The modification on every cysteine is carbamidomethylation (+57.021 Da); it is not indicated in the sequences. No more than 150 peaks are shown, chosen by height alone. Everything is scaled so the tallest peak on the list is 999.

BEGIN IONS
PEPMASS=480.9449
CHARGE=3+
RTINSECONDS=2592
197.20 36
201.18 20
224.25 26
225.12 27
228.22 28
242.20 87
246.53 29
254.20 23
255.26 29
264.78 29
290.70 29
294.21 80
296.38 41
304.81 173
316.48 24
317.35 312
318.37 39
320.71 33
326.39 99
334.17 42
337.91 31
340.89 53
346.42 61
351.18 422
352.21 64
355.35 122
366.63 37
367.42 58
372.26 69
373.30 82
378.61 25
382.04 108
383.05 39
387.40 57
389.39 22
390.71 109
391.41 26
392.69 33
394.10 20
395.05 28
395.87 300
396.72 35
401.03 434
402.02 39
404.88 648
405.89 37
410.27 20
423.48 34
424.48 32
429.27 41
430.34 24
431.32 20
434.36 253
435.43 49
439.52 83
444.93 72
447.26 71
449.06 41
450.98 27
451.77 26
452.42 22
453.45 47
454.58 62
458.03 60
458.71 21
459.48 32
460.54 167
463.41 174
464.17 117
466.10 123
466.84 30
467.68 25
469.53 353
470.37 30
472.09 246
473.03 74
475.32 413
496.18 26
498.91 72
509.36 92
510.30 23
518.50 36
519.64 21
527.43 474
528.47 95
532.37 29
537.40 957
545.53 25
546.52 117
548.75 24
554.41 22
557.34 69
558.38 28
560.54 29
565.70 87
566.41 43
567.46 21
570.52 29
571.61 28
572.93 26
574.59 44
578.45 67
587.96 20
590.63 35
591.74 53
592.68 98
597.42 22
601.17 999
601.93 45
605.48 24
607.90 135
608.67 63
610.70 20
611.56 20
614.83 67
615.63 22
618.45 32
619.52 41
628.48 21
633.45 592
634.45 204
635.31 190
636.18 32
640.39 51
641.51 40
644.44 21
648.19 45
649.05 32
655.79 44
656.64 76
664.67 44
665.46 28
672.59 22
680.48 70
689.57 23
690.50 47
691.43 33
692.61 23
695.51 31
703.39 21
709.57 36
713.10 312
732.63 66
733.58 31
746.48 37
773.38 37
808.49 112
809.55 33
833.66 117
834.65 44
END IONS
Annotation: 633.45: y5+; 317.35: y5++; 833.66: y7+; 592.68: y10++; 509.36: b4+; 304.81: b5++; 355.35: b6++; 808.49: b7+; 404.88: b7++; 242.20: y2-H2O+; 395.87: y10+++ or b7-H2O++; 475.32: prec-H2O+++; 510.30: b4+ 13C; 634.45: y5+ 13C; 809.55: b7+ 13C; 834.65: y7+ 13C
Top hit: KQHDVTVPIYLK
Chance of being right: 99%
PTMs: none
Formula: C67H109N17O18
Calculated monoisotopic mass: 1439.8136 Da
Error: -0.5 ppm
Explained intensity: 25%
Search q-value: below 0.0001
Protein match: Dihydroorotate dehydrogenase (quinone) (pyrD, A0A0H3KAP8)
Species: Staphylococcus aureus
Observed mass: 1439.813 Da
Order not shown by the fragments: K1-Q2, H3-D4, P8-K12

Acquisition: Taxonomy: Staphylococcus aureus subsp. aureus str. Newman. Conditions of this sample: strain: Newman; material: cells; medium: chemically defined medium without methionine; treatment: methionine addition after methionine deprivation; dose: 10 mM methionine; time: 240 min after methionine addition; method: Orbitrap Elite, label-free. Digestion: trypsin. Dissociation method: CID. Fragment m/z values are accurate only to about 0.5.